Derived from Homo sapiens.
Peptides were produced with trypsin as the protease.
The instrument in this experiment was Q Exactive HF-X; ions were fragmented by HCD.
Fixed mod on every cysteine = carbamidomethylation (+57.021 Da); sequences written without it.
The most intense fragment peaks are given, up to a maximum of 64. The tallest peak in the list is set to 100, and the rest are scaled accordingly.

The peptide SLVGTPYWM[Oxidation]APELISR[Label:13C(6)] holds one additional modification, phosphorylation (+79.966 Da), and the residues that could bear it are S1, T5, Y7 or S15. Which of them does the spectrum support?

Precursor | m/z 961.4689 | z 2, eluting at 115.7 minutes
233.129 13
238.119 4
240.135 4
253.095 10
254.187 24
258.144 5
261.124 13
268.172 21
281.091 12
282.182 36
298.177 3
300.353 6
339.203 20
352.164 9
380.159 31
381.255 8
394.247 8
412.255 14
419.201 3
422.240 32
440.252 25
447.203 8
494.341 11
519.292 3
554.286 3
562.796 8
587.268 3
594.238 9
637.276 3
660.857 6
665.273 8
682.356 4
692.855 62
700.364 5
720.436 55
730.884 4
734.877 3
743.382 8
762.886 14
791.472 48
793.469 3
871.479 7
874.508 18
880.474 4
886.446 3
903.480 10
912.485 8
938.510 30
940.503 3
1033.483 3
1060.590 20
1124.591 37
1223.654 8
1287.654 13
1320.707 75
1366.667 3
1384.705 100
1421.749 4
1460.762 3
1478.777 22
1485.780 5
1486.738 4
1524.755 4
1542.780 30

The fragment evidence, b2 at 281.091, b3 at 380.159 and y13 at 1542.780, agrees with S1 but not with T5. Checked against b3 at 380.159, y11^2 at 692.855 and y11 at 1384.705: S1 fits, no fit for Y7. Modification at S1 explains y11^2 at 692.855, y6 at 720.436 and y11 at 1384.705; modification at S15 does not. The location is S1: S[Phospho]LVGTPYWM[Oxidation]APELISR[Label:13C(6)].

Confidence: near certain, 99%
Identified fragments: [(233.13, "internal PY-CO"), (240.14, "internal VGT-H2O"), (253.10, "a2"), (258.14, "internal VGT"), (261.12, "internal PY"), (268.17, "y2"), (281.09, "b2"), (282.18, "b3-H3PO4"), (339.20, "b4-H3PO4"), (352.16, "a3"), (380.16, "b3"), (381.26, "y3"), (440.25, "b5-H3PO4"), (447.20, "internal PYW"), (494.34, "y4"), (554.29, "y9-NH3^2"), (562.80, "y9^2"), (594.24, "internal PYWM[Oxidation]"), (660.86, "y11-CH4SO^2"), (665.27, "internal PYWM[Oxidation]A"), (692.86, "y11^2"), (700.36, "b7-H3PO4"), (720.44, "y6"), (743.38, "y12^2"), (762.89, "y13-H2O^2"), (791.47, "y7"), (874.51, "y8-CH4SO"), (886.45, "b8-H3PO4"), (912.49, "p-H3PO4^2"), (938.51, "y8"), (1033.48, "b9-H3PO4"), (1060.59, "y9-CH4SO"), (1124.59, "y9"), (1223.65, "y10-CH4SO"), (1287.65, "y10"), (1320.71, "y11-CH4SO"), (1384.71, "y11"), (1421.75, "y12-CH4SO"), (1478.78, "y13-CH4SO"), (1524.76, "y13-H2O"), (1542.78, "y13")]